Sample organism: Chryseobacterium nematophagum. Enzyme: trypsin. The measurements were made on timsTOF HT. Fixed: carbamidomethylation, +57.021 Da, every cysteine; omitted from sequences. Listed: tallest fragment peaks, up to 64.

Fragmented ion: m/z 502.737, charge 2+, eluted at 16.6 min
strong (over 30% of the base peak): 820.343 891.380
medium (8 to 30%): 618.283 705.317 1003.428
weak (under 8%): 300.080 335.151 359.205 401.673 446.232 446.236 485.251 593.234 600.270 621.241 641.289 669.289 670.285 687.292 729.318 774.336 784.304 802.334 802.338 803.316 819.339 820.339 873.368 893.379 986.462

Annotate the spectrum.
359.21,y3 +SPR
446.24,y4 +S
618.28,y6 +DG
705.32,y7 +S
820.34,y8 +N[+0.9840]
891.38,y9 +A
485.25,y5-H2O
600.27,y6-H2O
802.33,y8-H2O
803.32,y8-NH3
401.67,y8-H2O(2+)
873.37,y9-H2O

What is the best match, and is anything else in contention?
IAN[+0.9840]SDGSSPR (99%)

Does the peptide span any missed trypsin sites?
Missed sites: 0.

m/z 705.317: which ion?
Ion y7 is the peak at m/z 705.317: the last 7 residues (SDGSSPR), charge 1+.

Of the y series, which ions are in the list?
y3, y4, y6, y7, y8 and y9.